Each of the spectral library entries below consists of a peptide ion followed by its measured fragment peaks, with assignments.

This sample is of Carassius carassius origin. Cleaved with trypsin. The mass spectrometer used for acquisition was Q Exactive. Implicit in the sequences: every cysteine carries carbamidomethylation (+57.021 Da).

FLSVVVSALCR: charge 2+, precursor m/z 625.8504
mass_to_charge: 158.092 intensity: 11 ann: y1-NH3
mass_to_charge: 159.113 intensity: 43 ann: int SV-CO
mass_to_charge: 162.534 intensity: 17
mass_to_charge: 173.129 intensity: 24
mass_to_charge: 175.119 intensity: 62 ann: y1
mass_to_charge: 187.108 intensity: 37 ann: int SV
mass_to_charge: 209.092 intensity: 16
mass_to_charge: 212.103 intensity: 26
mass_to_charge: 221.085 intensity: 11
mass_to_charge: 226.118 intensity: 60
mass_to_charge: 233.165 intensity: 310 ann: a2
mass_to_charge: 233.188 intensity: 10
mass_to_charge: 239.094 intensity: 23
mass_to_charge: 244.128 intensity: 19
mass_to_charge: 261.160 intensity: 163 ann: b2
mass_to_charge: 263.102 intensity: 13
mass_to_charge: 268.165 intensity: 23 ann: int SVV-H2O
mass_to_charge: 282.182 intensity: 13
mass_to_charge: 286.175 intensity: 43 ann: int SVV
mass_to_charge: 302.146 intensity: 15
mass_to_charge: 318.123 intensity: 23 ann: y2-NH3
mass_to_charge: 319.173 intensity: 26
mass_to_charge: 321.129 intensity: 10
mass_to_charge: 330.181 intensity: 200 ann: b3-H2O
mass_to_charge: 330.655 intensity: 12
mass_to_charge: 335.150 intensity: 16 ann: y2
mass_to_charge: 348.191 intensity: 66 ann: b3
mass_to_charge: 355.158 intensity: 11
mass_to_charge: 359.171 intensity: 15
mass_to_charge: 367.235 intensity: 11
mass_to_charge: 401.256 intensity: 45
mass_to_charge: 415.235 intensity: 44
mass_to_charge: 418.732 intensity: 18
mass_to_charge: 419.261 intensity: 13
mass_to_charge: 429.251 intensity: 72 ann: b4-H2O
mass_to_charge: 433.247 intensity: 18
mass_to_charge: 448.233 intensity: 22 ann: y3
mass_to_charge: 466.242 intensity: 81
mass_to_charge: 497.123 intensity: 16
mass_to_charge: 501.311 intensity: 18
mass_to_charge: 519.273 intensity: 124 ann: y4
mass_to_charge: 546.879 intensity: 27
mass_to_charge: 563.255 intensity: 22
mass_to_charge: 580.286 intensity: 124
mass_to_charge: 606.302 intensity: 430 ann: y5
mass_to_charge: 650.163 intensity: 24
mass_to_charge: 660.308 intensity: 16
mass_to_charge: 669.008 intensity: 26
mass_to_charge: 672.324 intensity: 21
mass_to_charge: 677.337 intensity: 475
mass_to_charge: 687.352 intensity: 18 ann: y6-H2O
mass_to_charge: 705.369 intensity: 692 ann: y6
mass_to_charge: 729.718 intensity: 21
mass_to_charge: 730.045 intensity: 20
mass_to_charge: 751.814 intensity: 16
mass_to_charge: 804.438 intensity: 875 ann: y7
mass_to_charge: 903.511 intensity: 187 ann: y8
mass_to_charge: 939.477 intensity: 28
mass_to_charge: 990.540 intensity: 999 ann: y9
mass_to_charge: 1088.206 intensity: 23
mass_to_charge: 1125.159 intensity: 23
Certainty: 0.99